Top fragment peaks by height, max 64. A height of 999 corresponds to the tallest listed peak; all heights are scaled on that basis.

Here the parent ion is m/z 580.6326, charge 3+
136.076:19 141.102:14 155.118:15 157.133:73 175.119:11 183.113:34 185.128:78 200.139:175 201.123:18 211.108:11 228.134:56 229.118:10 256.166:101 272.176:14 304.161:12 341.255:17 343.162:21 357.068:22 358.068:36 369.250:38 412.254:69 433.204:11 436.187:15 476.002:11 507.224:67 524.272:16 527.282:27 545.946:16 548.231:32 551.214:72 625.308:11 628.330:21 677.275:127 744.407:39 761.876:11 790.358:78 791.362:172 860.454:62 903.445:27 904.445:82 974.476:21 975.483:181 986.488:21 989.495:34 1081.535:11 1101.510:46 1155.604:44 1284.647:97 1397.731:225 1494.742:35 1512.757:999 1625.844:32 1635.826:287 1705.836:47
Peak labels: y3 +ALR(+10) at 369.25; b2 +AL at 185.13; b3 +A at 256.17; b9 at 989.50; b10 +R(+10) at 1155.60; a2 at 157.13
Best match: ALADENEFVR(+10)DTALR(+10)
Confidence: 60%
Also possible: none

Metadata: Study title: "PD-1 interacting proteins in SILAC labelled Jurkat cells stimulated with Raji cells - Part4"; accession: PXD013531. Sampled organism(s): Homo sapiens. Protein digestion was performed with trypsin. Instrument of acquisition: Orbitrap Fusion Lumos. Fragment m/z values are singly charged equivalents where a charge could be assigned, and as recorded otherwise.